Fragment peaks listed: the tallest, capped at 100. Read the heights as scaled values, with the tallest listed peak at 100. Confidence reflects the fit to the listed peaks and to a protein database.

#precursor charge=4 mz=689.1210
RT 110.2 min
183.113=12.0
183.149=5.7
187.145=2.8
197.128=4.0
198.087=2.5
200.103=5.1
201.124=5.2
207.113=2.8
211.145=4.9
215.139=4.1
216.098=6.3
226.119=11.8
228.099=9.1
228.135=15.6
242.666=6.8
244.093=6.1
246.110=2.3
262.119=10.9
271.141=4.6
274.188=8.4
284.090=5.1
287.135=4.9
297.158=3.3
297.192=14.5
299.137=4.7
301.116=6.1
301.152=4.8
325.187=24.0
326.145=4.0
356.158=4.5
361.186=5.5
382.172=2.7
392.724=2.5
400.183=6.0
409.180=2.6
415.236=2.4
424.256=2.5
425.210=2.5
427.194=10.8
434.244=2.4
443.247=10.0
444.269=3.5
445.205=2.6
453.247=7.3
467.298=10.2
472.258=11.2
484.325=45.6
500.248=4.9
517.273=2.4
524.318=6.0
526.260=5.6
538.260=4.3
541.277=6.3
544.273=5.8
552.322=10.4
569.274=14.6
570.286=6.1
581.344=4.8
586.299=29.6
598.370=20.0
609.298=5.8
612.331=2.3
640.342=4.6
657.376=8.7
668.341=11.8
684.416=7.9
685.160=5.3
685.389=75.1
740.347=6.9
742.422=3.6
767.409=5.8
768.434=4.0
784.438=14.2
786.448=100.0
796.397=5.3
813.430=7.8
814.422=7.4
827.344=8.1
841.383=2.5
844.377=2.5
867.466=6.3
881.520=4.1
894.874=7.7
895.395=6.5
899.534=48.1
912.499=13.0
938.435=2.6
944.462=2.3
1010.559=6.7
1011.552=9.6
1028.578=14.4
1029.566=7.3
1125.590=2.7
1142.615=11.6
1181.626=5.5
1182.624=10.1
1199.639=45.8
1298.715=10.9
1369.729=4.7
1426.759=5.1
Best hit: AGVPAGVFNVVTGSAGAVGNELTSNPLVR, probability 99%
Mods: none
Monoisotopic mass: 2752.4508 Da
Mass error: +1.5 ppm
Bond coverage: 19 of 28
Precursor neutral mass: 2752.455 Da
Peak annotations:
- y7, 786.45
- y6, 685.39
- y8, 899.53
- y11, 1199.64
- y4, 484.33
- int(PAGVFN), 586.30
- b4, 325.19
- y5, 598.37
- b3, 228.14
- a4, 297.19
- y9, 1028.58
- b10, 912.50
- int(VT-H2O), 183.11
- int(PAG), 226.12
- y10, 1142.62
- int(PAGVF), 472.26
- int(FN), 262.12
- y12, 1298.72
- b7, 552.32
- y4-NH3, 467.30
- y11-NH3, 1182.62
- b11, 1011.55
- int(TGS-H2O), 228.10
- y2, 274.19
- b9, 813.43
- b6, 453.25
- y4^2+, 242.67
- y9-H2O, 1010.56
- int(GSA), 216.10
- int(NE), 244.09
- int(GNE), 301.12
- a7, 524.32
- int(VGNE), 400.18
- int(PL-CO), 183.15
- int(VFN), 361.19
- y11-H2O, 1181.63
- b9-NH3, 796.40
- int(VT), 201.12
- int(AGA), 200.10
- y14, 1426.76
- int(SAGA), 287.14
- int(PL), 211.15
- y5-NH3, 581.34
- y13, 1369.73
- int(SNP), 299.14
- int(VGN), 271.14
- int(LT), 215.14
- y8-H2O, 881.52
- y7-H2O, 768.43
- int(VP), 197.13
- int(LT-CO), 187.15
- y10-NH3, 1125.59
- int(NPLV), 424.26
- int(GSA-H2O), 198.09
- int(TGS), 246.11

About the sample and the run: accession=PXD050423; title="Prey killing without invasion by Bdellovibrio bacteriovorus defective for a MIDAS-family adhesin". Sample details: organism: Escherichia coli prey with Bdellovibrio bacteriovorus predator; strain: B. bacteriovorus HD100 Δbd0875 on E. coli S17-1; material: empty bdelloplasts enriched by Percoll gradient; genotype: predator deletion of bd0875 (MIDAS adhesin). Proteolytic enzyme: trypsin. Instrument used: Q Exactive. Fragmentation used: HCD.